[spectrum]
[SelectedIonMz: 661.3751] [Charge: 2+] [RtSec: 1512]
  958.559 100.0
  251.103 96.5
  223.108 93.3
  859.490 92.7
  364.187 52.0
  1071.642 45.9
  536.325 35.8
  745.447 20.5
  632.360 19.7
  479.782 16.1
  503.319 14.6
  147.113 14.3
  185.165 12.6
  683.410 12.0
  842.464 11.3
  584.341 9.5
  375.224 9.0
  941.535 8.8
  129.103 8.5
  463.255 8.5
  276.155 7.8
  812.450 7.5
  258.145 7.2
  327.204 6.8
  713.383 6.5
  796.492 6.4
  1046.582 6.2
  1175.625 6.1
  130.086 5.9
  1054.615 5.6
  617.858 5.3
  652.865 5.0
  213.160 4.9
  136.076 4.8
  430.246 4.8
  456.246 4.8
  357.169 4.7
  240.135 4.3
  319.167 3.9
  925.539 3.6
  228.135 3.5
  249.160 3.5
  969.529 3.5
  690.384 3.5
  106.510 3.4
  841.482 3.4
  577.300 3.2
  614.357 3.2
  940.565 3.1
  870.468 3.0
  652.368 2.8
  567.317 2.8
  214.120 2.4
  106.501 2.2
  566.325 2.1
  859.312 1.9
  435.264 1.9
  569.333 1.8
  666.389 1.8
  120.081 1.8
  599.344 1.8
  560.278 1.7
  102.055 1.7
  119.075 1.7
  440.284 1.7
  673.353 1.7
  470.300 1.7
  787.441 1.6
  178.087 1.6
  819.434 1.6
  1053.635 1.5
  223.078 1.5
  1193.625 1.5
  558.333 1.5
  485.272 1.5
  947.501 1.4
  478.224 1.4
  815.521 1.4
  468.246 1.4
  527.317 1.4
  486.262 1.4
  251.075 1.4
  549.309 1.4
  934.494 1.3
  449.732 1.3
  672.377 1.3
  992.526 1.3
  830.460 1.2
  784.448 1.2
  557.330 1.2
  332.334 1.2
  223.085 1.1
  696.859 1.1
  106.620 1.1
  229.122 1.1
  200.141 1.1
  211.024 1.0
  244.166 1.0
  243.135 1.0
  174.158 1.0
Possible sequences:
1. SYIVNLEKVEK [very high]
Chemical formula: C60H100N14O19; Calculated mass: 1320.7289 Da; Error: +5.1 ppm; Share of listed intensity explained: 86%; Cleavages seen: 10 of 10; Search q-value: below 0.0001; Protein match: Two component transcriptional regulator, LytTR family (Celly_0312, F0RHN8); Protein positions: 190-200; Stretches of unproven order: none
Identified fragments:
102.06 imm E
129.10 y1-18
130.09 y1-17
136.08 imm Y
147.11 y1
185.17 int. IV-28
200.14 int. NL-28
213.16 int. IV
214.12 int. VN
223.11 a2
228.14 int. NL
243.14 int. LE
251.10 b2
258.15 y2-18
276.16 y2
327.20 int. IVN
364.19 b3
375.22 y3
430.25 y7^2
435.26 a4
440.28 int. IVNL
456.25 int. VNLE
463.26 b4
470.30 int. LEKV
479.78 y8^2
485.27 int. NLEK
503.32 y4
527.32 y9-18^2
536.33 y9^2
560.28 b5-17
577.30 b5
614.36 y5-18
617.86 y10^2
632.36 y5
652.37 parent-18^2
652.87 parent-17^2
672.38 b6-18
673.35 b6-17
690.38 b6
745.45 y6
841.48 y7-18
842.46 y7-17
859.49 y7
941.54 y8-17
958.56 y8
1046.58 b9
1053.64 y9-18
1054.62 y9-17
1071.64 y9
1175.63 b10

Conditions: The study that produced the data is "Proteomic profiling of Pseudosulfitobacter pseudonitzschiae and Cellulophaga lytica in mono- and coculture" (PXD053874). The study covers Cellulophaga lytica and Pseudosulfitobacter pseudonitzschiae. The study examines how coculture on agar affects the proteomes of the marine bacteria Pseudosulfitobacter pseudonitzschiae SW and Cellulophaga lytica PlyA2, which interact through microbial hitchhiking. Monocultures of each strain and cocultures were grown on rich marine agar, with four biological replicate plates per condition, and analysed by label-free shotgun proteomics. The sample: material: cells from agar colonies; medium: RMAR agar (1.2% agar). Digestion was done with trypsin. The peptide ions were fragmented by HCD; the mass spectrometer was Orbitrap Exploris 480.